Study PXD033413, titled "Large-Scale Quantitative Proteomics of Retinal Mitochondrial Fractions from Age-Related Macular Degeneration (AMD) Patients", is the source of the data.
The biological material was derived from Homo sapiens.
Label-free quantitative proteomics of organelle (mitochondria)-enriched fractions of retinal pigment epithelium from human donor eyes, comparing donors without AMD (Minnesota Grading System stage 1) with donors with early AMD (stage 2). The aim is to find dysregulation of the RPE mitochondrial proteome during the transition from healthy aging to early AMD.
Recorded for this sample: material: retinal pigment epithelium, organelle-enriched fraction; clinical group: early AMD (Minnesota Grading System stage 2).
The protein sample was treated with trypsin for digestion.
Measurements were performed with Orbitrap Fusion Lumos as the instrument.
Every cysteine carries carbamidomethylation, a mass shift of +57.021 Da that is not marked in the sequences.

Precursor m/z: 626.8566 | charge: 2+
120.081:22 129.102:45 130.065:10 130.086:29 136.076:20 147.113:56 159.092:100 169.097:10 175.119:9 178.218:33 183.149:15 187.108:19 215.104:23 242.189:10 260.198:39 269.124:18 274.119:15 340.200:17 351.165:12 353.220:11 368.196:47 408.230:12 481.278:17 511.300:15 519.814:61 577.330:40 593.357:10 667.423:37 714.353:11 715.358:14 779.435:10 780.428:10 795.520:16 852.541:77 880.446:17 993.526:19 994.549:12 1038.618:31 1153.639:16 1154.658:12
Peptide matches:
#1 VDWGKFFLLK (99%)
Modified residues: none; Calculated monoisotopic mass: 1251.7016 Da; Precursor mass error: -2.3 ppm; Bonds covered: 8 of 9; Taxon: Homo sapiens; Observed mass: 1251.699 Da; Order taken from the database: none
Peak annotations:
y1+	147.113
y2+	260.198
y5+	667.423
y6+	795.520
y7+	852.541
y8+	1038.618
y8++	519.814
y9+	1153.639
y9++	577.330
b2+	215.104
b7+	880.446
b8+	993.526
y1-H2O+	129.102
y1-NH3+	130.086
y2-H2O+	242.189
y8-NH3++	511.300
b6-H2O+	715.358
a2+	187.108
FFL internal	408.230
F immonium	120.081
W immonium	159.092